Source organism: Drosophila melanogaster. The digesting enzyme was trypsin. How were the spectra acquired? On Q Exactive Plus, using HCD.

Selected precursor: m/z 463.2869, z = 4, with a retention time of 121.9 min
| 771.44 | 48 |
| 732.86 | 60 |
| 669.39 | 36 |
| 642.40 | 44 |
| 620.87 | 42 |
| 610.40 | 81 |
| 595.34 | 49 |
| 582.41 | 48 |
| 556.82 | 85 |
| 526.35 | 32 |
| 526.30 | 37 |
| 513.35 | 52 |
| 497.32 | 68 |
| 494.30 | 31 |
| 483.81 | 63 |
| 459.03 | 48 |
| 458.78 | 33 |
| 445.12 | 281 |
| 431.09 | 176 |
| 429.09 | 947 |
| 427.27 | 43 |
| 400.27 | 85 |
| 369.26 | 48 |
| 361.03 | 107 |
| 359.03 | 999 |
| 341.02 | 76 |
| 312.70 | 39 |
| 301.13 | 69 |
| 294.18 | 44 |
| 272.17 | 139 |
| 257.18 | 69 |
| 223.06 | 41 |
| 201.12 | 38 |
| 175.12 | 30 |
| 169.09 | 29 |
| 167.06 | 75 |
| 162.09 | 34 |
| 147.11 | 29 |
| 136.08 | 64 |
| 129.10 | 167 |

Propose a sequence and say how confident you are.
1. RLVQLKDLIEELKPR (very high)

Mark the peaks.
175.12 → y1 +R
272.17 → y2 +P
400.27 → y3 +K
513.35 → y4 +L
257.18 → y4²⁺
642.40 → y5 +E
771.44 → y6 +E
556.82 → y9²⁺ +DLI
620.87 → y10²⁺ +K
369.26 → b3 +RLV
497.32 → b4 +Q
610.40 → b5 +L
427.27 → b7²⁺ +KD
483.81 → b8²⁺ +L
669.39 → b11²⁺ +IEE
312.70 → y5-H2O²⁺
582.41 → a5
458.78 → precursor-H2O⁴⁺
459.03 → precursor-NH3⁴⁺

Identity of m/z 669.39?
m/z 669.39 = b11²⁺; the first 11 residues (RLVQLKDLIEE), charge 2+.